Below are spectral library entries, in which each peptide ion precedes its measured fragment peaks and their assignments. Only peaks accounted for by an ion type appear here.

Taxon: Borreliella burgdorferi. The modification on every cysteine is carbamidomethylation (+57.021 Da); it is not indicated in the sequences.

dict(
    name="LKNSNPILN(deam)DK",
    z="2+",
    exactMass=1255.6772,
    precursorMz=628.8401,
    MZ=[1110.574, 995.545, 880.521, 814.414, 796.405, 767.434, 749.423, 739.439, 636.338, 619.839, 572.301, 563.295, 490.253, 377.168, 262.140, 245.113, 244.129, 147.113, 130.086, 129.102],
    int=[405, 972, 388, 1123, 589, 2224, 389, 989, 359, 743, 549, 991, 984, 1476, 4472, 381, 857, 2955, 1801, 9999],
    annotation=["b10", "b9", "b8", "y7", "y7-H2O", "b7", "b7-H2O", "a7", "b6-H2O", "prec-H2O(2+)", "y10(2+)", "y10-H2O(2+)", "y4", "y3", "y2", "y2-NH3", "y2-H2O", "y1", "y1-NH3", "y1-H2O"]
)
Match confidence: fairly confident

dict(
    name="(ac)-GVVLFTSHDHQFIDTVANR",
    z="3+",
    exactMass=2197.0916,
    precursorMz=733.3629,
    MZ=[1452.698, 1315.640, 1200.612, 1063.554, 1046.528, 1001.006, 1000.503, 950.970, 942.464, 941.965, 935.495, 894.428, 885.921, 885.424, 821.396, 820.894, 788.428, 770.371, 761.363, 726.855, 675.344, 658.323, 600.810, 560.317, 459.269, 441.174, 360.197, 340.126, 272.136, 261.160, 253.094, 233.165, 213.160, 185.165, 175.119, 120.081, 110.071],
    int=[1048, 5343, 9112, 6003, 1634, 3466, 2299, 8517, 2641, 1048, 9046, 9999, 3380, 2036, 5692, 4535, 5325, 3738, 2129, 2330, 7355, 1241, 1298, 9028, 1418, 1393, 1715, 1248, 1144, 1108, 1862, 1306, 1397, 1964, 2995, 3915, 3508],
    annotation=["y12", "y11", "y10", "y9", "y9-NH3", "y17(2+) M+1", "y17(2+)", "y16(2+)", "y16-NH3(2+)", "y16-H2O(2+)", "y8", "y15(2+)", "y15-NH3(2+)", "y15-H2O(2+)", "y14(2+) M+1", "y14(2+)", "y7", "y13(2+)", "y13-H2O(2+)", "y12(2+)", "y6", "y11(2+)", "y10(2+)", "y5", "y4", "internal TSHD", "y3", "internal SHD", "y2-NH3", "internal LF", "internal HD", "internal LF-CO", "internal VL", "internal VL-CO", "y1", "F immonium", "H immonium"]
)
Match confidence: fairly confident

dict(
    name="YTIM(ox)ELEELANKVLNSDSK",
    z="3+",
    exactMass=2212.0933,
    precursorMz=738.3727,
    MZ=[1559.828, 1446.746, 1317.702, 1300.680, 1188.660, 1075.577, 1059.545, 1058.558, 1057.569, 1007.442, 1004.541, 987.515, 918.959, 918.459, 890.494, 886.458, 844.940, 780.419, 762.401, 744.394, 723.875, 715.365, 663.332, 659.355, 550.248, 538.294, 525.237, 519.212, 502.774, 436.204, 390.170, 372.178, 362.176, 360.192, 354.167, 349.172, 277.086, 265.119, 261.127, 259.092, 259.076, 249.091, 247.108, 243.146, 243.134, 237.124, 234.145, 215.139, 197.128, 187.144, 147.113, 136.076, 130.087, 129.102],
    int=[778, 2394, 1858, 710, 1803, 4055, 585, 964, 539, 730, 2798, 958, 2617, 1878, 2355, 1741, 2119, 1999, 4038, 502, 1788, 501, 5839, 711, 2834, 601, 551, 986, 582, 2427, 3083, 1058, 796, 2127, 608, 1276, 2578, 3850, 1645, 768, 807, 950, 3139, 579, 1394, 5981, 5800, 1756, 1008, 2575, 2280, 9999, 721, 5068],
    annotation=["y14", "y13", "y12", "y12-NH3", "y11", "y10", "y10-NH3 M+1", "y10-NH3", "y10-H2O", "b8-H2O", "y9", "y9-NH3", "y16(2+) M+1", "y16(2+)", "y8", "y16-CH4SO(2+)", "y15(2+)", "y14(2+)", "y7", "y7-H2O", "y13(2+)", "y13-NH3(2+)", "y6", "y12(2+)", "y5", "y10(2+)", "b4", "internal M(ox)ELE", "y9(2+)", "y4", "internal IM(ox)E", "internal ELE", "internal TIM(ox)", "b3-H2O", "internal ELE-H2O", "y3", "internal M(ox)E", "b2", "internal IM(ox)", "internal EE", "internal M(ox)E-H2O", "internal M(ox)E-CO", "b2-H2O", "internal NK", "internal EL", "a2", "y2", "internal TI", "internal TI-H2O", "internal TI-CO", "y1", "Y immonium", "y1-NH3", "y1-H2O"]
)
Match confidence: confident

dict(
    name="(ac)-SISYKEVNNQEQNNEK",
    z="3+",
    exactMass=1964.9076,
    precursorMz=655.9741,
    MZ=[1345.596, 1328.567, 1217.566, 1216.553, 1118.505, 1117.484, 1100.461, 1003.440, 889.395, 872.371, 862.396, 853.880, 761.342, 744.322, 743.336, 737.356, 728.835, 632.299, 621.327, 615.273, 614.288, 508.240, 504.241, 390.198, 379.196, 373.173, 312.156, 276.154, 258.145, 225.123, 147.113, 136.076, 130.086, 129.102],
    int=[1255, 1339, 1333, 1085, 678, 1487, 1081, 1070, 1332, 742, 2160, 1387, 4988, 595, 920, 1283, 862, 2713, 725, 1751, 627, 1617, 1928, 1363, 592, 800, 736, 706, 1649, 1127, 1791, 1214, 953, 9999],
    annotation=["y11", "y11-NH3", "y10 M+1", "y10", "y9 M+1", "y9", "y9-NH3", "y8", "y7", "y7-NH3", "y14(2+)", "y14-NH3(2+)", "y6", "y6-NH3", "y6-H2O", "y12(2+)", "y12-NH3(2+)", "y5", "b5", "y5-NH3", "y5-H2O", "internal SYKE", "y4", "y3", "internal SYK", "y3-NH3", "b3-H2O", "y2", "y2-H2O", "b2-H2O", "y1", "Y immonium", "y1-NH3", "y1-H2O"]
)
Match confidence: confident